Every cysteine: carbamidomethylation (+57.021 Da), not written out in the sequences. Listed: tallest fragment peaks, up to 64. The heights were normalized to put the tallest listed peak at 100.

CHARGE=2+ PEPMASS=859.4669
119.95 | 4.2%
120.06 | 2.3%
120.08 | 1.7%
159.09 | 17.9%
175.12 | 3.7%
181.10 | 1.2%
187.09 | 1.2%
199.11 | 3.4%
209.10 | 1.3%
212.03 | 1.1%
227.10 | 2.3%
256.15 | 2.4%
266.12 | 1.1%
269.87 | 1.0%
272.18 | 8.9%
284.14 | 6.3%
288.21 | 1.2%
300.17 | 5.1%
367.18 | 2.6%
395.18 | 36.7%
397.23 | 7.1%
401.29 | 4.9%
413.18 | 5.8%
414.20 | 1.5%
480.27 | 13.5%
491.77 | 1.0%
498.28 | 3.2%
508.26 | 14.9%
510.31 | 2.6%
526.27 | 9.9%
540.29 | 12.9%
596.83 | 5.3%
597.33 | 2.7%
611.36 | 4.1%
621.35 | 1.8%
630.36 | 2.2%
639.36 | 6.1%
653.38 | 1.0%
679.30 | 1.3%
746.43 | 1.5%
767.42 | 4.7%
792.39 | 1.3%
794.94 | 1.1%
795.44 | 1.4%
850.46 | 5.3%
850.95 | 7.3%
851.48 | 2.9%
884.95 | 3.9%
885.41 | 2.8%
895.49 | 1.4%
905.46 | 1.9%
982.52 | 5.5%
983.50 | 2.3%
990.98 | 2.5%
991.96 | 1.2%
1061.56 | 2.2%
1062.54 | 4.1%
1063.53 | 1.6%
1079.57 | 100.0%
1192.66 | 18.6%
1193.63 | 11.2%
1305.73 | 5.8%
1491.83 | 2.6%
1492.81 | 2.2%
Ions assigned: y1+ 175.12 | y2+ 288.21 | y3+ 401.29 | y5+ 630.36 | y6+ 767.42 | y7+ 895.49 | y8+ 982.52 | y9+ 1079.57 | y9++ 540.29 | y10+ 1192.66 | y10++ 596.83 | y11+ 1305.73 | y11++ 653.38 | y12+ 1491.83 | y13++ 794.94 | b2+ 227.10 | b3+ 413.18 | b4+ 526.27 | b5+ 639.36 | y9-H2O+ 1061.56 | y9-NH3+ 1062.54 | b2-H2O+ 209.10 | b3-H2O+ 395.18 | b4-H2O+ 508.26 | b5-H2O+ 621.35 | a2+ 199.11 | a4+ 498.28 | prec-H2O++ 850.46 | prec-NH3++ 850.95 | internal-PW-CO 256.15 | internal-WL-CO 272.18 | internal-PW 284.14 | internal-WL 300.17 | internal-PWL 397.23 | immonium W 159.09 | y13++ 13C 795.44
ID: EPWLLPSQHNDIIR [99%]
Molecular formula: C78H120N22O22; Cleavages seen: 12 of 13; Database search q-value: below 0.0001; Source protein: Neutral alpha-glucosidase AB (GANAB, Q14697); Location: 685-698; Taxon: Homo sapiens; Neutral mass: 1716.919 Da; Order not fixed by the main ion series: N10-D11

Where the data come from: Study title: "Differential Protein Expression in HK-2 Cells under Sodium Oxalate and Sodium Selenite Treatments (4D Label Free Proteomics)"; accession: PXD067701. The sample is from Homo sapiens. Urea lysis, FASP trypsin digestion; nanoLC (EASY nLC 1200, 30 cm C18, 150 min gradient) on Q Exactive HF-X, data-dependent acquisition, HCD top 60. Sample conditions: strain: HK-2; material: cells. The digesting enzyme was trypsin. The spectra were recorded with HCD fragmentation.